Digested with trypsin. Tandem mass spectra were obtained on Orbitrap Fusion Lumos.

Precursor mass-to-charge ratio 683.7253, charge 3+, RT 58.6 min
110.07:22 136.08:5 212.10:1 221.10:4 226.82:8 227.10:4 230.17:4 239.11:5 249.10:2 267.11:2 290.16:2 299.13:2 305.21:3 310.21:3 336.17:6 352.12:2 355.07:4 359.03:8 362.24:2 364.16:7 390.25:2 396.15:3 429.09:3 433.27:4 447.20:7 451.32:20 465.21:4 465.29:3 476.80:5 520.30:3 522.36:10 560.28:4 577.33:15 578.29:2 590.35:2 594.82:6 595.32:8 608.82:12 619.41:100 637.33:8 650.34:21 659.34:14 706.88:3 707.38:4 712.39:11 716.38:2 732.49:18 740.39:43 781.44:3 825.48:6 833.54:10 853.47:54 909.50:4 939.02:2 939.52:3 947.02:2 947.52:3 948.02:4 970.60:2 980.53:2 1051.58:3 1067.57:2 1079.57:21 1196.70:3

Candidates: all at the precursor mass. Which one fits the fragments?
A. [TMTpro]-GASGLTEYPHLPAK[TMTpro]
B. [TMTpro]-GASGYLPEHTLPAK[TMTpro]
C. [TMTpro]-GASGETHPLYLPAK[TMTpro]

Choice B, [TMTpro]-GASGYLPEHTLPAK[TMTpro]. Matched b and y ions stand at 10 for A, 17 for B and 10 for C.

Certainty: 99%
Fragment annotation: {"110.07": "imm. H", "136.08": "imm. Y", "221.10": "HT-H2O internal", "227.10": "PE internal", "239.11": "HT internal", "249.10": "EH-H2O internal", "267.11": "EH internal", "305.21": "intact tag", "310.21": "y3^2+", "362.24": "b1", "364.16": "PEH internal", "433.27": "b2", "451.32": "y1", "465.21": "PEHT internal", "476.80": "y6-H2O^2+", "520.30": "b3", "522.36": "y2", "577.33": "b4", "608.82": "b9^2+", "619.41": "y3", "650.34": "b10-H2O^2+", "659.34": "b10^2+", "706.88": "b11-H2O^2+", "707.38": "b11-H2O^2+ isotope", "712.39": "a5", "732.49": "y4", "740.39": "b5", "825.48": "a6", "833.54": "y5", "853.47": "b6", "970.60": "y6", "1051.58": "a8", "1079.57": "b8", "1196.70": "y8"}